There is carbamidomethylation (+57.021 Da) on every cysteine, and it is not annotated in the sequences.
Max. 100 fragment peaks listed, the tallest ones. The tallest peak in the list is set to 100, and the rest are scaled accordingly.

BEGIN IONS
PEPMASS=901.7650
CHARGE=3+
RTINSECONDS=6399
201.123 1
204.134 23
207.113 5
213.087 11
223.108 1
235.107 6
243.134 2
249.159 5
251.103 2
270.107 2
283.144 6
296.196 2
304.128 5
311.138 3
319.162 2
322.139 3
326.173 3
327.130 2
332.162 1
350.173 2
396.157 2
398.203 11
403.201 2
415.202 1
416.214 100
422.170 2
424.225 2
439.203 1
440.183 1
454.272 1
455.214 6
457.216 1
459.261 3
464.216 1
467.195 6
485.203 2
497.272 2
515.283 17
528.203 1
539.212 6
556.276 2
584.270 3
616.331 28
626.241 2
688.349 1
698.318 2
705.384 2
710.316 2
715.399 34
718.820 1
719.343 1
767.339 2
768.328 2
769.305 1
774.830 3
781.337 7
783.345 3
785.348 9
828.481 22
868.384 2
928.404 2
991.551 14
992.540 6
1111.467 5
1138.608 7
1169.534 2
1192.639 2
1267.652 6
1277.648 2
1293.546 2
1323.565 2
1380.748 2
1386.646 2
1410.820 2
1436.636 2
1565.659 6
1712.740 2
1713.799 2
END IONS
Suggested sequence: AYSYVNSPDNPDLEFYLVTVPDGK
Conf.: confident
Modified residues: none
Formula: C124H179N27O41
Precursor error: -0.7 ppm
Matched intensity: 86%
Backbone bonds with an ion: 18 of 23
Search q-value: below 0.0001
Protein: Flavodoxin/ferredoxin--NADP reductase (fpr, P28861)
Residues: 51-74
Species: Escherichia coli
Observed mass: 2702.273 Da
Interpreted peaks: 201.12 int VT; 204.13 y2; 207.11 a2; 213.09 int PD; 223.11 int YS-CO; 235.11 b2; 243.13 int LE; 251.10 int YS; 270.11 int PDG; 283.14 int FY-CO; 304.13 b3-H2O; 311.14 int FY; 319.16 y3; 322.14 b3; 326.17 int PDL; 327.13 int PDN; 332.16 int SYV-H2O; 350.17 int SYV; 398.20 y4-H2O; 416.21 y4; 422.17 int EFY-H2O; 424.23 int FYL; 440.18 int EFY; 455.21 int PDLE; 464.22 int SYVN; 467.20 b4-H2O; 485.20 b4; 497.27 y5-H2O; 515.28 y5; 539.21 int PDNPD; 556.28 a5; 584.27 b5; 616.33 y6; 698.32 b6; 715.40 y7; 767.34 b7-H2O; 768.33 b7-NH3; 785.35 b7; 828.48 y8; 991.55 y9; 1111.47 b10; 1138.61 y10; 1267.65 y11; 1323.57 b12; 1380.75 y12; 1436.64 b13; 1565.66 b14; 1712.74 b15

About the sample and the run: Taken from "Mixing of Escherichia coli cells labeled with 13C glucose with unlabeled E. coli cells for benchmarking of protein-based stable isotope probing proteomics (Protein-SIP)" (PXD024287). The analysed material came from Escherichia coli. Experimental condition: strain: K-12; material: cell pellet; medium: M9 minimal medium with glucose. The digesting enzyme was trypsin. The fragmentation method was HCD, and the measurements were made on Q Exactive Plus.